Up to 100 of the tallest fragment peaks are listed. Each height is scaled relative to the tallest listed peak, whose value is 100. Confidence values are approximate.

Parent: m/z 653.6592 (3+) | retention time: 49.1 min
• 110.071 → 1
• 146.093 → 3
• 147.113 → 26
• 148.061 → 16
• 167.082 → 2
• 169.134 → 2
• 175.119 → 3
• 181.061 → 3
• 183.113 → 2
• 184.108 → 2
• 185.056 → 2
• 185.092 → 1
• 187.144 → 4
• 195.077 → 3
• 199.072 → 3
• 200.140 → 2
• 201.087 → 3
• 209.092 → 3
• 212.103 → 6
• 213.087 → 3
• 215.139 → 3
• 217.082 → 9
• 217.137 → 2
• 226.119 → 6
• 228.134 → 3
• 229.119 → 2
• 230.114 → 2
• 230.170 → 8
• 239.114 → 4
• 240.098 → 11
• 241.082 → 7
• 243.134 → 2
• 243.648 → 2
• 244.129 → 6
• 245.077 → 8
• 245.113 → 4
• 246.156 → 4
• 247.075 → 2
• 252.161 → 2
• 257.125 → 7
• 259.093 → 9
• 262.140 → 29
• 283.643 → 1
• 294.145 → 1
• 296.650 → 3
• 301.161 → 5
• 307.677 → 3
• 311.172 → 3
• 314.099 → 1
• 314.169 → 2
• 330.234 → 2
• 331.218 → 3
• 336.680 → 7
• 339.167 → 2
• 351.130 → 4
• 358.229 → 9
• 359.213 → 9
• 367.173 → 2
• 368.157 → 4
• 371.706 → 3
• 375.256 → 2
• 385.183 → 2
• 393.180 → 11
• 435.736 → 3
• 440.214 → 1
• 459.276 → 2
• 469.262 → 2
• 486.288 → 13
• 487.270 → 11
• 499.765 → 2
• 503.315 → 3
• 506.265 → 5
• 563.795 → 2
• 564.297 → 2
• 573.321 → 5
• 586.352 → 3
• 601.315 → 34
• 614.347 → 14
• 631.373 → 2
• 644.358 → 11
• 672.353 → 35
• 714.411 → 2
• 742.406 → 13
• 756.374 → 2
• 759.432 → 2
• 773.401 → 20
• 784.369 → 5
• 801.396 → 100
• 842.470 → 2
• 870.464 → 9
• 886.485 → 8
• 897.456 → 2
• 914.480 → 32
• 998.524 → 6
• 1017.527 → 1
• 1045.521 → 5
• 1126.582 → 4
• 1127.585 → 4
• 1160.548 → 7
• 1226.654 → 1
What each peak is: {"148.061": "y1+", "230.170": "cleaved tag", "259.093": "y2-H2O+", "330.234": "a1+", "358.229": "b1+", "469.262": "b2-NH3+", "486.288": "b2+", "586.352": "a3+", "614.347": "b3+", "714.411": "a4+", "742.406": "b4+", "842.470": "a5+", "870.464": "b5+", "998.524": "b6+", "1126.582": "b7+", "1127.585": "b7+ iso1"}
Possible peptides:
  [+229.1629]-QQQQQQQVQTIDEE | very likely, 90%
Calculated monoisotopic mass: 1957.9544 Da; Error: +0.7 ppm; Matched intensity: 17%; Bond coverage: 8 of 13; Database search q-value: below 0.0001; Measured neutral mass: 1957.956 Da

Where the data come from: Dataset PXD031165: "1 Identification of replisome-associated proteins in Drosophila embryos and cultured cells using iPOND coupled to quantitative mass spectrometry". Sampled organism(s): Drosophila melanogaster. Protease: trypsin. Fragment ions were generated by HCD.